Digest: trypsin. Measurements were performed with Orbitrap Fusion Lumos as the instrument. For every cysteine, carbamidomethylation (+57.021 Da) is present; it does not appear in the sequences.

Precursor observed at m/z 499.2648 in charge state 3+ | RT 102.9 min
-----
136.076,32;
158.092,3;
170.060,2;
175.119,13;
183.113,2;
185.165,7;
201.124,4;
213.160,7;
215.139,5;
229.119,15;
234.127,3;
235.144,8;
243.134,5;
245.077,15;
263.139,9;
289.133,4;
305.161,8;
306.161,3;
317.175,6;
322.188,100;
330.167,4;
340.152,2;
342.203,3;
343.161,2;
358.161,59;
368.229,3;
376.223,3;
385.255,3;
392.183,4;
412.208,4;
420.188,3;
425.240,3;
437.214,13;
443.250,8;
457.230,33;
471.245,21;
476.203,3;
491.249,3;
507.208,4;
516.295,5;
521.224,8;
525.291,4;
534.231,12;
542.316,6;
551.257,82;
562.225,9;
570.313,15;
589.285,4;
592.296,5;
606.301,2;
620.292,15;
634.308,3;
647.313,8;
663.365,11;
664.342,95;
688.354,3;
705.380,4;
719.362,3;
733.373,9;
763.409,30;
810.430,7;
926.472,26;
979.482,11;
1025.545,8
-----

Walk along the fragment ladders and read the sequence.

The 3+ precursor at m/z 499.2648 corresponds to a neutral mass of 1494.773 Da.

y series read C-terminus first; origin at water plus a proton (19.018):
y1 175.119: +156.101 = R
y2 322.188: +147.069 = F
y3 437.214: +115.026 = D
y4 551.257: +114.043 = N
y5 664.342: +113.085 = L/I
y6 763.409: +99.067 = V
y7 926.472: +163.063 = Y
y8 1025.545: +99.073 = V
Difference between MH+ and the last y ion: 470.23 = a stretch that the mass alone does not identify

b ladder as read from the N-terminus, with a proton (1.007) as the base:
b2 229.119: +228.112 = possibly D + L/I, or E + V, or M + P (order not shown)
b3 358.161: +129.042 = E
b4 471.245: +113.084 = L/I
b5 570.313: +99.068 = V
b6 733.373: +163.060 = Y

Reading, N- to C-terminus: {228.112}ELVYVLNDFR (unresolved stretches are given as masses). Each L may be isoleucine.

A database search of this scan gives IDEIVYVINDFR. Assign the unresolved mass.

228.112 = ID (calculated 228.111)
The peptide's calculated mass is 1494.772 Da.

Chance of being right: 99%
Assigned peaks: immonium Y 136.076, y1-NH3 158.092, y1 175.119, int. IV-CO 185.165, a2 201.124, int. IV 213.160, int. EI-CO 215.139, b2 229.119, int. VY-CO 235.144, int. EI 243.134, int. DE 245.077, int. VY 263.139, y2-NH3 305.161, y2 322.188, a3 330.167, b3-H2O 340.152, int. EIV 342.203, int. IND 343.161, b3 358.161, int. IVY 376.223, y3-NH3 420.188, y3 437.214, a4 443.250, int. DEIV 457.230, b4 471.245, y4-NH3 534.231, a5 542.316, y4 551.257, b5 570.313, y5-NH3 647.313, y5 664.342, a6 705.380, b6 733.373, y6 763.409, y7 926.472, y8 1025.545